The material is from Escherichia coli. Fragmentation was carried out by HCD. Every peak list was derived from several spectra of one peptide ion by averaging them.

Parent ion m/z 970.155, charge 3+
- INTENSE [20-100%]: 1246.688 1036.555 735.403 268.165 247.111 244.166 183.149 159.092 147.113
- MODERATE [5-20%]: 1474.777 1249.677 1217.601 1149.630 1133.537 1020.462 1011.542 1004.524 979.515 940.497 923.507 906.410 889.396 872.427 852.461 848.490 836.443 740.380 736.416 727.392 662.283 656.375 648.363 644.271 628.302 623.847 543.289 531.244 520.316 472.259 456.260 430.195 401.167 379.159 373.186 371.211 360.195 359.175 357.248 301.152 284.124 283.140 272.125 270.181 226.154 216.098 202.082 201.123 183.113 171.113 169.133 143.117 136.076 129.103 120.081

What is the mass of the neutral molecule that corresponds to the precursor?
Evaluating 3 × (m/z − 1.00728) gives 2907.443 Da.

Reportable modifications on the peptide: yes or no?
Yes, specifically oxidation on M7.

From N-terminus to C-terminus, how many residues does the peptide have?
Peptide length = 26 residues.

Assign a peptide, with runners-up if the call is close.
NSVETMM[Oxidation]LNLEGVDIPLGMISQYLPK (confidence 0.98)

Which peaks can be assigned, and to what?
147.113 = y1, 244.166 = y2, 357.248 = y3, 520.316 = y4, 648.363 = y5, 735.403 = y6, 848.490 = y7, 979.515 = y8, 1036.555 = y9, 1149.630 = y10, 1246.688 = y11, 623.847 = y11++, 1474.777 = y13, 202.082 = b2, 301.152 = b3, 430.195 = b4, 531.244 = b5, 662.283 = b6, 129.103 = y1-H2O, 226.154 = y2-H2O, 283.140 = b3-H2O, 284.124 = b3-NH3, 644.271 = b6-H2O, 143.117 = int LG-CO, 171.113 = int LG, 183.113 = int IS-H2O, 201.123 = int IS, 216.098 = int SQ, 268.165 = int PLG, 272.125 = int GVD, 379.159 = int SQY, 401.167 = int EGVD, 136.076 = imm(Y), 736.416 = y6 isotope

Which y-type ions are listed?
y1, y2, y3, y4, y5, y6, y7, y8, y9, y10, y11 and y13.

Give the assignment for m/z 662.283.
m/z 662.283 is b6: the first 6 residues (NSVETM), charge 1+.

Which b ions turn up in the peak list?
b2, b3, b4, b5 and b6.